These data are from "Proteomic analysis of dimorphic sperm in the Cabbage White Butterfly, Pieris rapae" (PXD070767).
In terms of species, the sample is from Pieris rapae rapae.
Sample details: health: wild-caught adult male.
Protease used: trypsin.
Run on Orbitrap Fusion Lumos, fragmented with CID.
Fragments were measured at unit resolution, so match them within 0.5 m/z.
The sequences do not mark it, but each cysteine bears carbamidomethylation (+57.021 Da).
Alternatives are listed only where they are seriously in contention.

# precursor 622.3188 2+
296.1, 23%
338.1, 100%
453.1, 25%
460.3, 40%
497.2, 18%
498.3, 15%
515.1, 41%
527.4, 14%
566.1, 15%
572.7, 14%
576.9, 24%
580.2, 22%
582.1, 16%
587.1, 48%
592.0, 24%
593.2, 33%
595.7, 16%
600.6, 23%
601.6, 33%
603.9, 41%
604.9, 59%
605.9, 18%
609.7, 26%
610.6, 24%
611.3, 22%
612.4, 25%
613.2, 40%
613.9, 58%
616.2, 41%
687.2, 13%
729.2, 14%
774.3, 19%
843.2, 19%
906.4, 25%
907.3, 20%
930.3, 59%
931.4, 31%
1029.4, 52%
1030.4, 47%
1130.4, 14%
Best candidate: ITVSNLYDYR
Certainty: low
Competing matches: ITVSNIYDYR (low)
Leucine and isoleucine cannot be told apart here.
Precursor neutral mass: 1242.623 Da
Ion assignments under the best match: 338.1 = y_2; 453.1 = y_3; 616.2 = y_4; 729.2 = y_5; 843.2 = y_6; 930.3 = y_7; 1029.4 = y_8; 1130.4 = y_9; 906.4 = b_8; 296.1 = b_3-H2O; 497.2 = b_5-H2O; 611.3 = b_6-NH3; 774.3 = b_7-NH3; 515.1 = y_8^2 or b_5; 613.2 = p-H2O^2; 931.4 = y_7 isotope